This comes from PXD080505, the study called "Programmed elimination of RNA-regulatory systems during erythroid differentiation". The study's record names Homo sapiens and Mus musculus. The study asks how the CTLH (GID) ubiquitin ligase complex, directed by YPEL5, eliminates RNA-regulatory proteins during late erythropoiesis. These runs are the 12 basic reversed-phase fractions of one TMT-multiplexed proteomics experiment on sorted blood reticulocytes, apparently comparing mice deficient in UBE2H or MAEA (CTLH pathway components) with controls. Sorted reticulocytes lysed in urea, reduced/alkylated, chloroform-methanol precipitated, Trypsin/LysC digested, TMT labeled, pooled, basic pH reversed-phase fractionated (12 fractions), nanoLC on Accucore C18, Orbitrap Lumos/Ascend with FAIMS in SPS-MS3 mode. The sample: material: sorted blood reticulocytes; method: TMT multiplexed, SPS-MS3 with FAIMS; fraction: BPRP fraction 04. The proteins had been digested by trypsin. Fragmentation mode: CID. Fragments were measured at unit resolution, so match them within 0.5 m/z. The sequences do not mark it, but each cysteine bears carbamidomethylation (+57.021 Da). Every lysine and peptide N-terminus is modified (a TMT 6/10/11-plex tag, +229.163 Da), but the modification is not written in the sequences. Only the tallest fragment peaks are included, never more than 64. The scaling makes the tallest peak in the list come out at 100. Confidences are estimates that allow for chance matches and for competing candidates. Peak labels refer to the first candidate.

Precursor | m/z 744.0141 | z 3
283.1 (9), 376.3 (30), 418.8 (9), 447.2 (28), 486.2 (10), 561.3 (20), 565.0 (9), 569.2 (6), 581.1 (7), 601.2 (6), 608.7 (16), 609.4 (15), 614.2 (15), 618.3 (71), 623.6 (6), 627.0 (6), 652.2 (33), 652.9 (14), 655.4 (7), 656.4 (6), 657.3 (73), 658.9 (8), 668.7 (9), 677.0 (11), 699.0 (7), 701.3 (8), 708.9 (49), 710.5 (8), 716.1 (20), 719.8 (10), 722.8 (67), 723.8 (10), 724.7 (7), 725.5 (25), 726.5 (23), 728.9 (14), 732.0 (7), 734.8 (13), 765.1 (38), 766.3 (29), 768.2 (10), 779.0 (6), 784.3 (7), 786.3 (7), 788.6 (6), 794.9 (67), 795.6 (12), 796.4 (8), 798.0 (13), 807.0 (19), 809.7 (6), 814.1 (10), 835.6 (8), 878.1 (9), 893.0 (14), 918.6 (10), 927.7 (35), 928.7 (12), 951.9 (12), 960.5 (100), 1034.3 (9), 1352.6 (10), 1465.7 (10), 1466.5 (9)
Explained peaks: none made
Peptide: no reliable match
Observed mass: 2229.020 Da